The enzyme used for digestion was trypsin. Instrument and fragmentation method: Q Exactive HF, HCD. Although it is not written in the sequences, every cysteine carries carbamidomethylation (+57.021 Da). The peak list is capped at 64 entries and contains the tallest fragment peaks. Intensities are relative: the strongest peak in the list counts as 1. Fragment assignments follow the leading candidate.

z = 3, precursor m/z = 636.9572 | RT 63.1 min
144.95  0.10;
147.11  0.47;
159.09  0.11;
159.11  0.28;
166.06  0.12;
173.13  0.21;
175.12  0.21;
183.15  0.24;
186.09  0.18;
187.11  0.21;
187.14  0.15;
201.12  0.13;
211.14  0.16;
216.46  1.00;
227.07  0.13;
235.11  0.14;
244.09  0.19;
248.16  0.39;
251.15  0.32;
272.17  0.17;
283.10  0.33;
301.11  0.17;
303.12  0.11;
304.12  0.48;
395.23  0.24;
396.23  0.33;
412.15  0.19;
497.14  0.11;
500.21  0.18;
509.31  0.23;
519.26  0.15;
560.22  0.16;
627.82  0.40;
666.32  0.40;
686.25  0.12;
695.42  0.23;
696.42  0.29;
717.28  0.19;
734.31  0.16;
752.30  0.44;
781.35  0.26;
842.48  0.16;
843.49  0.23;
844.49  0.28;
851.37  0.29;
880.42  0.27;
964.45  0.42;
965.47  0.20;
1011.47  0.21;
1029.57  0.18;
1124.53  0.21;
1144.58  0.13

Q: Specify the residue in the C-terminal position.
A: Arginine, R.

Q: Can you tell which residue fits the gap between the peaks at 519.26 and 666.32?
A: Delta = 147.06; match: phenylalanine (F) (residue mass 147.07).

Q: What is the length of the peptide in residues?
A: It contains 16 residues.

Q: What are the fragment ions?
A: y1 (175.12), y4 (519.26), y5 (666.32), y6 (781.35), y7 (880.42), y8 (1011.47), y9 (1124.53), b2 (187.11), a2 (159.11)

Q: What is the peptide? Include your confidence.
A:
1. VSDNMTHLMVDFSQER: confident, 99%